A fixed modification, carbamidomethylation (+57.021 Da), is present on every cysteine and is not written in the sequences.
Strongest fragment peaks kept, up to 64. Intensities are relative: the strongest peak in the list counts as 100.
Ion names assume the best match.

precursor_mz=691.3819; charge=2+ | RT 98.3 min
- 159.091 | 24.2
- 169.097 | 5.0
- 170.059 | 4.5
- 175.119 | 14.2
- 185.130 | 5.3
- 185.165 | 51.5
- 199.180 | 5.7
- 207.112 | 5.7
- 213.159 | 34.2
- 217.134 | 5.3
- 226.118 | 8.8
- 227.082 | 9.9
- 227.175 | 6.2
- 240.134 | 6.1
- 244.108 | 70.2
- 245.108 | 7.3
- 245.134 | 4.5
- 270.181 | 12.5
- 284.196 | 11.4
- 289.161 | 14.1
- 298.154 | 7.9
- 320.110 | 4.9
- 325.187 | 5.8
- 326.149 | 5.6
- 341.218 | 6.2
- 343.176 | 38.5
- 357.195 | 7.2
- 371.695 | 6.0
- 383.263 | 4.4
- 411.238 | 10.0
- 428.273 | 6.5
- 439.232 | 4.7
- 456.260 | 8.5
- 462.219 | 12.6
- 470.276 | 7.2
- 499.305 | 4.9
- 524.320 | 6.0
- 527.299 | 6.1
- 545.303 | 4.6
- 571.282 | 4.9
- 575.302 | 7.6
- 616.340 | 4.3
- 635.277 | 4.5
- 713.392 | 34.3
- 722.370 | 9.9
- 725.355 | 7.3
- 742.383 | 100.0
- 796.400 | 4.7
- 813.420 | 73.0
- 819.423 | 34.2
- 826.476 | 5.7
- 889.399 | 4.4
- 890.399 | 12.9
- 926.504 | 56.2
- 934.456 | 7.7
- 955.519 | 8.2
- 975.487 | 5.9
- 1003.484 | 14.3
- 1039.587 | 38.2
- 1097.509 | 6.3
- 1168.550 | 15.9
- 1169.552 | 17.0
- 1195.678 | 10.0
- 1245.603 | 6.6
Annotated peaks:
W immonium	159.09
internal AP	169.10
y1	175.12
internal LA	185.13
internal LL-CO	199.18
internal PQ	226.12
internal LL	227.18
b2	244.11
internal GVL	270.18
y2	289.16
internal PQV	325.19
b3	343.18
y6 2+	371.70
internal GVLL	383.26
b4	456.26
y6-NH3	725.36
y6	742.38
y7-NH3	796.40
y7	813.42
y8	926.50
y9	1039.59
y11	1195.68
Top hit: WGVLLAPQVENR
Reliability: almost certain, 99%
Not ruled out: none found
Chemical formula: C63H100N18O17
Calculated mass: 1380.7514 Da
Explained intensity: 54%
Backbone bonds with an ion: 8 of 11
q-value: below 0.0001
From protein: Benzoyl-CoA oxygenase, B subunit (boxB, Q5LM63)
Residues: 79-90
Organism: Ruegeria pomeroyi
Residues the ladder does not order: P7-E10
Likely interfering peptide: VIAYDPFLGEEK (2+), giving b2 213.16, b3 284.20, y4 462.22, y5 575.30, y6 722.37, y7 819.42, y8 934.46, y9 1097.51, y10 1168.55

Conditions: Species listed for the study: Alteromonas macleodii and Ruegeria pomeroyi DSS-3. Sample details: strain: DSS-3; material: cells; medium: acetate. Proteolysis was carried out with trypsin. What were the spectra measured on? Orbitrap Fusion.